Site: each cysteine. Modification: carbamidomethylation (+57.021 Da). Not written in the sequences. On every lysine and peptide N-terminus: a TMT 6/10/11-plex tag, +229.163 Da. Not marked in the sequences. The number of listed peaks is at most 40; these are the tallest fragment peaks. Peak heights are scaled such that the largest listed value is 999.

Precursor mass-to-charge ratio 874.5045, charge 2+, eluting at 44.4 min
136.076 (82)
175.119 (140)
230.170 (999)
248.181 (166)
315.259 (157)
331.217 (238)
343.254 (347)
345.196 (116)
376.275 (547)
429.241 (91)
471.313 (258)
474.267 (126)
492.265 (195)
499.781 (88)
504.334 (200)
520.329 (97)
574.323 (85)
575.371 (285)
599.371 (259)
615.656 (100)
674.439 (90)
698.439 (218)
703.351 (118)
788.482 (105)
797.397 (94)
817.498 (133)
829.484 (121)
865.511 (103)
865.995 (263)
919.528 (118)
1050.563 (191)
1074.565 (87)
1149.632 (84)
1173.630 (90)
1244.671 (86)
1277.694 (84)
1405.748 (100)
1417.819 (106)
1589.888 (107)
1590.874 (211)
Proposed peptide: LQQVMMNVAQK, probability 0.99
Elemental formula: C70[13C]8H136N18[15N]2O20S2 | Intensity explained: 66% | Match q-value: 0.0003 | Protein: Electron transfer flavoprotein subunit beta (DQK91_00990, A0A6P1ZL71) | Protein positions: 74-84 | Species: Oceanidesulfovibrio marinus | Neutral mass: 1746.994 Da
Peak labels: intact tag (230.170), a1 (315.259), b1 (343.254), y1 (376.275), b2 (471.313), y2 (504.334), y3 (575.371), b3 (599.371), y4 (674.439), b4 (698.439), y5 (788.482), b5 (829.484), prec-NH3^2+ (865.995), y6 (919.528), y7 (1050.563), b7 (1074.565), y8 (1149.632), b8 (1173.630), b9 (1244.671), y9 (1277.694), y10 (1405.748)

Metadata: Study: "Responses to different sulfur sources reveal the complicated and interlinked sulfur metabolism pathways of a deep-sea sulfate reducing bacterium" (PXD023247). Source organism: Oceanidesulfovibrio marinus. Sample details: run type: fraction series; strain: CS1; material: cells. Digestion: trypsin. Precursors were fragmented using HCD; instrument: Q Exactive Plus.